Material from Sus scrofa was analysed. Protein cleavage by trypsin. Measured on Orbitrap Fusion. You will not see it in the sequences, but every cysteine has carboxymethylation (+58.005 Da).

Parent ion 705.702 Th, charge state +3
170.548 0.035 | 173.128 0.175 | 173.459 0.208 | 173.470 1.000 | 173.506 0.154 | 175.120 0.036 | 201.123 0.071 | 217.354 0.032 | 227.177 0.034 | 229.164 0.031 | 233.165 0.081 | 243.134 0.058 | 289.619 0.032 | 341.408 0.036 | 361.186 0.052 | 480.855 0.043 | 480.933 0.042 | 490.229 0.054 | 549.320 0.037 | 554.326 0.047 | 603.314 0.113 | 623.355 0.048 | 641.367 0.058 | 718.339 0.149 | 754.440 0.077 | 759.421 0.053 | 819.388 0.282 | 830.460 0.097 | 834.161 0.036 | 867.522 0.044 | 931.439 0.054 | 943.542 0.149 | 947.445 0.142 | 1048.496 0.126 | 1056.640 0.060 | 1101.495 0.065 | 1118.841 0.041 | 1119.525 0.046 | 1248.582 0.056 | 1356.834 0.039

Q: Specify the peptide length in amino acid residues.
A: Its length is 19 residues.

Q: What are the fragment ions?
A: {"a2": 173.128, "y1": 175.120, "b2": 201.123, "y3": 361.186, "y4": 490.229, "y5": 603.314, "b6-H2O": 623.355, "b6": 641.367, "y6": 718.339, "b7": 754.440, "y7": 819.388, "b8": 867.522, "y8": 947.445, "y9": 1048.496, "y10": 1119.525, "y11": 1248.582}

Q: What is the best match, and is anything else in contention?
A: SLAQQLLLEATQTDLEADR - 0.99

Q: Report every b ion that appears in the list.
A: b2, b6, b7 and b8.